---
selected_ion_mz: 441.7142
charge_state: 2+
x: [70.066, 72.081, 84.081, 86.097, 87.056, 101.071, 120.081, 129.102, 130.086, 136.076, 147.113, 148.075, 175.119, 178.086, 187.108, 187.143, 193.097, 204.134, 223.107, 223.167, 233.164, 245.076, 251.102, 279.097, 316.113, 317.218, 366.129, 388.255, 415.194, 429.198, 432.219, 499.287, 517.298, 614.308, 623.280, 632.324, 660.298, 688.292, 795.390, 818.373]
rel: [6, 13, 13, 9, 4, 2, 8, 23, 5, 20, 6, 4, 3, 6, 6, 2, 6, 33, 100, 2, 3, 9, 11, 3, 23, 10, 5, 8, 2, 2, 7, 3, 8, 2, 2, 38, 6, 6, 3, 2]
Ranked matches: unassigned

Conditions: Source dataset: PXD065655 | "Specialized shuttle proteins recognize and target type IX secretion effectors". Source species: Flavobacterium johnsoniae. The sample: strain: CJ1827 (streptomycin-resistant derivative of ATCC 17061); material: cell lysate; medium: Casitone Yeast Extract (CYE); extract: anti-GFP co-immunoprecipitation after DSSO cross-linking. The protein sample was treated with trypsin for digestion. Instrument of acquisition: Q Exactive Plus. Where isotope peaks gave a fragment's charge, it was converted to its singly charged m/z.